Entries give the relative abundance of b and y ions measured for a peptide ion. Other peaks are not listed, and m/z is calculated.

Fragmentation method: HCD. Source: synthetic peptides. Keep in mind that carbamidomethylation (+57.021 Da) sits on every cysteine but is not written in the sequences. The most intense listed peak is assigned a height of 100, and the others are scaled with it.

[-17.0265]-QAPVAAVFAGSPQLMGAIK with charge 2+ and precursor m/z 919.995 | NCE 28
147.113 9 y(1)
260.197 6 y(2)
280.129 4 b(3)
379.198 28 b(4)
388.255 10 y(4)
450.235 75 b(5)
519.296 6 y(5)
521.272 100 b(6)
620.340 57 b(7)
632.380 2 y(6)
767.409 20 b(8)
828.961 4 y(17)++
838.446 8 b(9)
857.491 24 y(8)
895.467 2 b(10)
944.523 18 y(9)
982.499 2 b(11)
1001.545 58 y(10)
1072.582 35 y(11)
1219.650 67 y(12)
1318.719 25 y(13)
1389.756 9 y(14)

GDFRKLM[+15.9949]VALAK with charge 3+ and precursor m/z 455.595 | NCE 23
147.113 100 y(1)
218.150 10 y(2)
359.206 20 b(6)++
381.233 10 y(7)++
402.271 20 y(4)
432.723 10 b(7)++
482.258 20 b(8)++
501.340 20 y(5)
517.776 40 b(9)++
574.318 50 b(10)++
596.865 20 y(10)++
609.837 90 b(11)++

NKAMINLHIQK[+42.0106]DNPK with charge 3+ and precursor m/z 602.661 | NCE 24
147.113 1 y(1)
243.145 13 b(2)
244.166 6 y(2)
314.182 7 b(3)
358.208 6 y(3)
445.223 1 b(4)
461.750 9 b(8)++
511.275 2 y(8)++
518.292 2 b(9)++
558.307 1 b(5)
567.817 2 y(9)++
582.321 2 b(10)++
624.838 7 y(10)++
643.341 2 y(5)
681.380 10 y(11)++
746.901 34 y(12)++
771.400 8 y(6)
781.909 5 b(13)++
782.419 100 y(13)++
785.434 2 b(7)
884.484 6 y(7)
1021.543 5 y(8)